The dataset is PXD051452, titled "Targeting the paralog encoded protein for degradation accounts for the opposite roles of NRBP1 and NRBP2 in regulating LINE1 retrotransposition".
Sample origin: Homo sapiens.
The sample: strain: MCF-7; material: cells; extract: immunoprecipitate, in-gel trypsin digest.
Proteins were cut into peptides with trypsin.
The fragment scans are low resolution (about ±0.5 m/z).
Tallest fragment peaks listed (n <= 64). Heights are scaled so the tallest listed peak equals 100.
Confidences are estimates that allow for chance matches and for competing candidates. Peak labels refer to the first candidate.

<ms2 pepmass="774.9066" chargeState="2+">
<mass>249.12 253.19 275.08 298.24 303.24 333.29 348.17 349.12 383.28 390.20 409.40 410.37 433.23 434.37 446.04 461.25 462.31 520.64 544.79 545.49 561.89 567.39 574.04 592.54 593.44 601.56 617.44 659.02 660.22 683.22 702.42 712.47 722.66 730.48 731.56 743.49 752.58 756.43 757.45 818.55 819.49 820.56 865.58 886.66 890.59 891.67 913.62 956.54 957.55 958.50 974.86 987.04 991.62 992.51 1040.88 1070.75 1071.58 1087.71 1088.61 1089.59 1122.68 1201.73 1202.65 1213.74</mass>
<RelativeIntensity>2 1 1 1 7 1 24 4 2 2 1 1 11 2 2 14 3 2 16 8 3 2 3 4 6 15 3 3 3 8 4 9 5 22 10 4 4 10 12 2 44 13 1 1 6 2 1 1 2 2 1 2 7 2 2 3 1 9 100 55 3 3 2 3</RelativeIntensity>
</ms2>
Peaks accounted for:
593.44	y(5)
722.66	y(6) +Q(deam)
819.49	y(7) +P
890.59	y(8) +A
446.04	y(8)(2+)
991.62	y(9) +T
1088.61	y(10) +P
544.79	y(10)(2+)
1201.73	y(11) +L
601.56	y(11)(2+)
683.22	y(12)(2+) +Y
348.17	b(3) +LAY
461.25	b(4) +L
730.48	b(7) +PTA
956.54	b(9) +PQ(deam)
712.47	b(7)-18
433.23	a(4)
702.42	a(7)
462.31	b(4) isotope
731.56	b(7) isotope
820.56	y(7) isotope
891.67	y(8) isotope
992.51	y(9) isotope
1089.59	y(10) isotope
1202.65	y(11) isotope
Peptide: LAYLPTAPQ(deam)PFSSR
Chance of being right: 98%
Lower-ranked matches: none in contention
Mods: deamidation on Q9
Bonds covered: 8 of 13
Species: Homo sapiens
Neutral mass: 1547.799 Da